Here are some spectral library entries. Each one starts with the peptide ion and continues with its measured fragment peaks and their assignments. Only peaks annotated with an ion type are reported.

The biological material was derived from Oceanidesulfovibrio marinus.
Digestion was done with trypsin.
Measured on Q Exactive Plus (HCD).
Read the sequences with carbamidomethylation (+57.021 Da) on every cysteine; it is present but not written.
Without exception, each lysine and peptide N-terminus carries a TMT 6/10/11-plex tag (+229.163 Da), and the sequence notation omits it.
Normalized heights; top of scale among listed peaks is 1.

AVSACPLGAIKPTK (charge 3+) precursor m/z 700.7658
230.170 / 0.97 = intact tag, 273.212 / 0.11 = a1+, 301.206 / 0.35 = b1+, 376.275 / 0.23 = y1+, 400.274 / 0.27 = b2+, 466.320 / 0.29 = y4++,
487.306 / 0.13 = b3+, 522.862 / 0.21 = y5++, 558.338 / 0.13 = b4+, 574.375 / 1.00 = y3+, 586.891 / 0.22 = y7++, 691.960 / 0.39 = y9++,
718.374 / 0.43 = b5+, 763.959 / 0.81 = b11++, 771.976 / 0.15 = y10++, 807.494 / 0.12 = y11++, 851.009 / 0.28 = y12++, 900.543 / 0.18 = y13++,
931.633 / 0.20 = y4+, 1056.564 / 0.13 = b9+, 1172.777 / 0.12 = y7+
Conf.: 0.99

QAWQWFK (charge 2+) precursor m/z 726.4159
120.081 / 0.18 = imm. F, 230.170 / 1.00 = intact tag, 330.233 / 0.19 = a1+, 358.228 / 0.51 = b1+, 376.275 / 0.73 = y1+, 401.269 / 0.10 = a2+,
429.265 / 0.40 = b2+, 523.344 / 0.26 = y2+, 615.345 / 0.23 = b3+, 709.423 / 0.33 = y3+, 717.901 / 0.21 = prec-NH3++, 743.403 / 0.31 = b4+,
837.482 / 0.17 = y4+, 929.478 / 0.10 = b5+, 1023.565 / 0.17 = y5+, 1076.553 / 0.07 = b6+, 1094.596 / 0.21 = y6+
Conf.: 0.99

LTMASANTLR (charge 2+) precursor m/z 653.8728
158.092 / 0.14 = y1-NH3+, 175.119 / 0.99 = y1+, 230.170 / 1.00 = intact tag, 271.175 / 0.09 = y2-NH3+, 288.202 / 0.08 = y2+, 315.258 / 0.27 = a1+,
343.253 / 0.55 = b1+, 444.301 / 0.19 = b2+, 575.343 / 0.14 = b3+, 644.865 / 0.13 = prec-H2O++, 645.364 / 0.13 = prec-NH3++, 646.381 / 0.15 = b4+,
732.399 / 0.14 = y7+, 733.407 / 0.17 = b5+, 804.446 / 0.16 = b6+, 863.440 / 0.15 = y8+, 918.494 / 0.13 = b7+, 964.487 / 0.38 = y9+,
1019.540 / 0.14 = b8+, 1132.612 / 0.08 = b9+
Conf.: 0.99

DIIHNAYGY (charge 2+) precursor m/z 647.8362
110.071 / 0.23 = imm. H, 136.076 / 0.11 = imm. Y, 158.092 / 0.03 = internal NA-CO, 182.081 / 0.03 = y1+, 186.087 / 0.04 = internal NA, 221.092 / 0.03 = y2-H2O+,
230.170 / 0.19 = intact tag, 239.102 / 0.04 = y2+, 252.109 / 0.04 = internal HN, 345.196 / 0.05 = b1+, 349.150 / 0.03 = internal NAY, 354.715 / 0.45 = b4++,
402.165 / 0.03 = y3+, 411.737 / 1.00 = b5++, 438.249 / 0.02 = b6-H2O++, 447.255 / 0.61 = b6++, 458.280 / 0.10 = b2+, 528.787 / 0.04 = b7++,
557.297 / 0.03 = b8++, 571.365 / 0.27 = b3+, 708.424 / 0.08 = b4+, 822.467 / 0.03 = b5+
Conf.: 0.99

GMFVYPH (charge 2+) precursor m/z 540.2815
110.071 / 0.30 = imm. H, 120.081 / 0.05 = imm. F, 136.075 / 0.69 = imm. Y, 156.077 / 0.77 = y1+, 230.170 / 0.06 = intact tag, 235.119 / 0.81 = y2-H2O+,
253.129 / 0.89 = y2+, 287.191 / 0.03 = b1+, 390.236 / 0.03 = a2+, 416.191 / 0.04 = y3+, 418.231 / 0.14 = b2+, 537.305 / 0.09 = a3+,
565.300 / 0.57 = b3+, 636.373 / 0.20 = a4+, 662.334 / 0.06 = y5+, 664.368 / 1.00 = b4+, 799.436 / 0.15 = a5+, 827.431 / 0.41 = b5+
Conf.: 0.98